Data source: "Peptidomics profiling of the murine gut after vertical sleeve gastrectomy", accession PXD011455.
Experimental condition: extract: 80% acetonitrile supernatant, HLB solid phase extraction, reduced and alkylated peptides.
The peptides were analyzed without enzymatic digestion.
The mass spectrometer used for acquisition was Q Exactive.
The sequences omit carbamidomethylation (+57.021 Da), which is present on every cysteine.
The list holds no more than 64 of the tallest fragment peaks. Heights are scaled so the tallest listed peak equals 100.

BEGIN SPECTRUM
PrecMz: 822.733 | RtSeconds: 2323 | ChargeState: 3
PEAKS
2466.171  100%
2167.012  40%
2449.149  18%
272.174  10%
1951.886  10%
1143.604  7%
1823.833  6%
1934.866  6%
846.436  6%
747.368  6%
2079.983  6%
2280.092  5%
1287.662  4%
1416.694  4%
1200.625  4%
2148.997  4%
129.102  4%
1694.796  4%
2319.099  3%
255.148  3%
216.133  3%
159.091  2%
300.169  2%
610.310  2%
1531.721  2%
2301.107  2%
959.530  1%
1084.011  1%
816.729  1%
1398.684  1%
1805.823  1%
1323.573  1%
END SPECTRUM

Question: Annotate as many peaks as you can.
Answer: 610.310 is y4, 747.368 is y5 +H, 846.436 is y6 +V, 1143.604 is y9 +PSI, 1200.625 is y10 +G, 1287.662 is y11 +S, 1416.694 is y12 +E, 1531.721 is y13 +D, 1694.796 is y14 +Y, 1823.833 is y15 +E, 1951.886 is y16 +Q, 2079.983 is y17 +K, 2167.012 is y18 +S, 1084.011 is y18²⁺, 2280.092 is y19 +I, 300.169 is b2 +WI, 1323.573 is b11, 2301.107 is b19, 1398.684 is y12-H2O, 1805.823 is y15-H2O, 1934.866 is y16-NH3, 2148.997 is y18-H2O, 272.174 is a2, 816.729 is p-H2O³⁺, 2466.171 is p, 216.133 is int SK, 159.091 is Imm-W

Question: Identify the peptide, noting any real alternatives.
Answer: WISKQEYDESGPSIVHRKCF (near certain, 99%)

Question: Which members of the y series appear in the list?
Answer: y4, y5, y6, y9, y10, y11, y12, y13, y14, y15, y16, y17, y18 and y19.

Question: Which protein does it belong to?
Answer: Actin, cytoplasmic 2 (Actg1, P63260), residues 356 to 375; number of other genes with the same peptide: 1.

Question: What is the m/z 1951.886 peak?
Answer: m/z 1951.886 = y16; the last 16 residues (QEYDESGPSIVHRKCF), charge 1+.

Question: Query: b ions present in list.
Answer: b2, b11 and b19.